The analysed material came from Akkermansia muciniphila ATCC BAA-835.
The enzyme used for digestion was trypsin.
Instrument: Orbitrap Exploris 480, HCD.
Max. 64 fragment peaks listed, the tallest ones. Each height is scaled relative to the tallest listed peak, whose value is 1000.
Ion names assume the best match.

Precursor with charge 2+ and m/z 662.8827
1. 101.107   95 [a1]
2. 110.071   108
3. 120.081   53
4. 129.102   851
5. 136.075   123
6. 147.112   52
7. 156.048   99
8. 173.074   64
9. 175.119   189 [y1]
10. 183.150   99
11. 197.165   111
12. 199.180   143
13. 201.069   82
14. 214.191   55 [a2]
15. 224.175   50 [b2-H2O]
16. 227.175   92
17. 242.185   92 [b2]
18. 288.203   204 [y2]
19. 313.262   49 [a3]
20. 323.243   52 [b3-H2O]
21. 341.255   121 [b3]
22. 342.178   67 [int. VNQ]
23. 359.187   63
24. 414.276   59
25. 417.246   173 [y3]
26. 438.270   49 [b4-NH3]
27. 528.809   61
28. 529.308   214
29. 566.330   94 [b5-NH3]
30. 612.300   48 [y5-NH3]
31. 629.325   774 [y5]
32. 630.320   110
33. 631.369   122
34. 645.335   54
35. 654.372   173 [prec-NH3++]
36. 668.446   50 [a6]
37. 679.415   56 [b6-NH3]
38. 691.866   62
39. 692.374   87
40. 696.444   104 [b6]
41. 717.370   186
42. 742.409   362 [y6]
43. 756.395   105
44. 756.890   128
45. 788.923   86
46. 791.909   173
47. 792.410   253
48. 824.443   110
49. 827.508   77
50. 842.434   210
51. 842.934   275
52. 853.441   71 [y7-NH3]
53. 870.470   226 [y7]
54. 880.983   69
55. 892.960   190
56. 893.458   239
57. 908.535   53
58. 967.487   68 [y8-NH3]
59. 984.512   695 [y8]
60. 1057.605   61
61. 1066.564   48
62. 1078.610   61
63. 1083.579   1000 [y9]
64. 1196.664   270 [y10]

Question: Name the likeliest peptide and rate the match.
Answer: KIVNQLPDELR
Posterior probability: 99%

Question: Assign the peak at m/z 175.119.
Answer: The signal at m/z 175.119 corresponds to y1, namely the last residue (R), charge 1+.

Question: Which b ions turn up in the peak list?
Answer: b2, b3 and b6.

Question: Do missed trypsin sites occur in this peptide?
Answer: 1 missed: after K1.

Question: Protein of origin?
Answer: mannose-1-phosphate guanylyltransferase (Amuc_1192, B2URD2), residues 342 to 352.